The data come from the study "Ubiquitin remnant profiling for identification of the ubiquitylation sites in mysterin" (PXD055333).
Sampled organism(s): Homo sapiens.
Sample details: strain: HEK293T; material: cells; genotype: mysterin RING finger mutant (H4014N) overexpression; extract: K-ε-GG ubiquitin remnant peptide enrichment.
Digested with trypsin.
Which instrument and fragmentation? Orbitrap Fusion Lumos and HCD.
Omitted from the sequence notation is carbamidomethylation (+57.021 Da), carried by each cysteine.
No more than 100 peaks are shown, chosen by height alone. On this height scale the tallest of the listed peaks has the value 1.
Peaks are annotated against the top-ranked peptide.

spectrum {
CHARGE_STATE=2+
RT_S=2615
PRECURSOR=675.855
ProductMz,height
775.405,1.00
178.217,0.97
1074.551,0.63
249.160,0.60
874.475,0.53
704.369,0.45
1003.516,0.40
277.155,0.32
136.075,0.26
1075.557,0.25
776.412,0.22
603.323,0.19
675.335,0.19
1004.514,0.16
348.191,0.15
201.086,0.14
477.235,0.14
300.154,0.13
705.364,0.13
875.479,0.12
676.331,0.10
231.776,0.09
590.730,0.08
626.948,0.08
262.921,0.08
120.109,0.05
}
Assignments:
- y4, 603.323
- y5, 704.369
- y6, 775.405
- y7, 874.475
- y8, 1003.516
- y9, 1074.551
- b2, 277.155
- b3, 348.191
- b4, 477.235
- a2, 249.160
- AE internal, 201.086
- AEV internal, 300.154
- Imm-Y, 136.075
- y6 isotope, 776.412
- y7 isotope, 875.479
- y8 isotope, 1004.514
- y9 isotope, 1075.557
Peptide: YLAEVATGEK[+114.0429]R [0.99]
PTMs: a diglycine remnant of ubiquitin on K10; Formula: C58H95N17O20; Theoretical neutral mass: 1349.6939 Da; Explained intensity: 76%; Protein: 14-3-3 protein gamma (YWHAG, P61981); Location: 133-143; Species: Homo sapiens; Neutral mass: 1349.695 Da; Residues the ladder does not order: Y1-L2, G8-R11